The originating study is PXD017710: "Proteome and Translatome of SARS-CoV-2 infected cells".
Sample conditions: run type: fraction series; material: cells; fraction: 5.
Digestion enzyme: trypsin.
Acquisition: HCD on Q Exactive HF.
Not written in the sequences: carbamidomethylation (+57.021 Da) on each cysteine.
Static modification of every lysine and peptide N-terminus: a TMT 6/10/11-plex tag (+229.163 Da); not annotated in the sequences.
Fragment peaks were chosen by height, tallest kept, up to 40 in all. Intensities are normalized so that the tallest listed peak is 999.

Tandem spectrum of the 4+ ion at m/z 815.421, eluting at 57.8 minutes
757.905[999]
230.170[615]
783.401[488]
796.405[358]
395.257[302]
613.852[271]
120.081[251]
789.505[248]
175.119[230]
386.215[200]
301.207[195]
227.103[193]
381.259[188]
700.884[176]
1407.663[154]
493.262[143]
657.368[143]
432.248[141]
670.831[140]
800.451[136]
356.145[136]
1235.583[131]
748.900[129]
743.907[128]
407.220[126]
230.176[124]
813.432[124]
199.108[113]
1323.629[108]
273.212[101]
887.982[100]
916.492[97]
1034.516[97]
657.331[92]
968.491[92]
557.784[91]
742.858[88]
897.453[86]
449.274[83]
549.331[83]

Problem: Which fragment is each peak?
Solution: y1 (175.119); y3 (386.215); y7 (813.432); y7 2+ (407.220); y9 2+ (493.262); y10 2+ (557.784); y12 2+ (670.831); y14 2+ (742.858); y24 2+ (1235.583); b1 (301.207); b2 (432.248); b3 (789.505); b3 2+ (395.257); b7 2+ (549.331); b8 2+ (613.852); b9 2+ (657.368); b10 2+ (700.884); b11 2+ (757.905); b13 2+ (887.982); b14 2+ (916.492); y7-NH3 (796.405); y8-NH3 (897.453); y9-NH3 (968.491); y12-NH3 (1323.629); b11-H2O 2+ (748.900); a1 (273.212); int(TP) (199.108); int(PE) (227.103); int(PEE) (356.145); imm. F (120.081); whole tag (230.170)

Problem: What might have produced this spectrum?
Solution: AMKPPGGESSNLFGSPEEATPSSRPNR
Confidence: 99%

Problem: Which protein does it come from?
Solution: Jupiter microtubule associated homolog 2 (JPT2, Q9H910), residues 16 to 42.